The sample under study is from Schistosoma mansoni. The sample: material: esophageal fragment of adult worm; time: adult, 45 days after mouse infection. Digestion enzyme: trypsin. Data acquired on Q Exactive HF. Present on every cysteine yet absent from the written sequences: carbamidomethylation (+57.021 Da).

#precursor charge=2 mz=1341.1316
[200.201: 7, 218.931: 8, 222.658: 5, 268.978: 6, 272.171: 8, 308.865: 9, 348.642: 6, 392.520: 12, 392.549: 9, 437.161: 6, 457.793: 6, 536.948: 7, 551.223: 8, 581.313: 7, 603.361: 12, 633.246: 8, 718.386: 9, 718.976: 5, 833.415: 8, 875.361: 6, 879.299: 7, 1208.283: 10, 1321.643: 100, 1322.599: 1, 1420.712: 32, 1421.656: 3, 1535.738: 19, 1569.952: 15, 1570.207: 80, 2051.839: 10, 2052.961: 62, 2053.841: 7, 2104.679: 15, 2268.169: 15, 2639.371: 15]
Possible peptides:
- SLEEGIPEGAYDVPYIDDDAFLPR [90%]
Chemical formula: C121H177N27O42; Calculated mass: 2680.2544 Da; Precursor error: -2.2 ppm; Share of listed intensity explained: 46%; Species: Schistosoma mansoni; Observed mass: 2680.249 Da; Order taken from the database: S1-I6, P7-Y11, P14-D17, A20-L22, P23-R24
Annotation: 272.171 y2 | 603.361 y5 | 718.386 y6 | 833.415 y7 | 1321.643 y11 | 1420.712 y12 | 1535.738 y13 | 2052.961 y18